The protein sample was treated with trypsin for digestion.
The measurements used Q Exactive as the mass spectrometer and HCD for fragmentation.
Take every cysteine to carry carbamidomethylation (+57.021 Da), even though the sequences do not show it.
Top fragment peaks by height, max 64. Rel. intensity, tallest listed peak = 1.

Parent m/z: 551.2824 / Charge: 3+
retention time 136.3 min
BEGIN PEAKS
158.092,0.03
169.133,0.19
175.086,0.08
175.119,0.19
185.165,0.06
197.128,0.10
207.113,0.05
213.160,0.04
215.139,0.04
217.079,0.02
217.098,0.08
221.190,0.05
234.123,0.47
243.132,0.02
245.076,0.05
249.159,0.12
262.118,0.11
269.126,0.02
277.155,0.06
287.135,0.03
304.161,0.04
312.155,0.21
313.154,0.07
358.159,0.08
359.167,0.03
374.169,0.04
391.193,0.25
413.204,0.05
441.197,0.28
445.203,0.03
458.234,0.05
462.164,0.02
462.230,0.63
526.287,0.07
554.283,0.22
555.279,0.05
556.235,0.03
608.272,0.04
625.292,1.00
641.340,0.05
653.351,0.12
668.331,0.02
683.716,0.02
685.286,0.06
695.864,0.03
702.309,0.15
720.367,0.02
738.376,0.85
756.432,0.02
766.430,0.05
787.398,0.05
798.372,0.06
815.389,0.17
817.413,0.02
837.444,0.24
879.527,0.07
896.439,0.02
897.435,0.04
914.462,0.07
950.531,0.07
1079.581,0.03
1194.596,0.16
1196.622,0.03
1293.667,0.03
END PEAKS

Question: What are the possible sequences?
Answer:
1. NFPVDELVLYASER [99%]

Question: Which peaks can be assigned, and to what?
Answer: 625.292: y5 | 738.376: y6 | 462.230: y4 | 234.123: a2 | 441.197: internal PVDE | 391.193: y3 | 837.444: y7 | 554.283: internal PVDEL | 312.155: internal PVD | 175.119: y1 | 169.133: internal PV-CO | 815.389: b7 | 1194.596: y10 | 702.309: b6 | 249.159: internal LY-CO | 653.351: internal PVDELV | 262.118: b2 | 197.128: internal PV | 358.159: internal DEL | 950.531: y8 | 914.462: b8 | 185.165: internal LV-CO | 685.286: b6-NH3 | 798.372: b7-NH3 | 277.155: internal LY | 787.398: a7 | 245.076: internal DE | 374.169: y3-NH3 | 608.272: y5-NH3 | 213.160: internal LV | 304.161: y2 | 897.435: b8-NH3 | 215.139: internal EL-CO | 359.167: b3 | 695.864: y12++ | 1079.581: y9 | 158.092: y1-NH3 | 1293.667: y11 | 287.135: y2-NH3 | 445.203: y4-NH3 | 556.235: b5-NH3 | 243.132: internal EL | 720.367: y6-H2O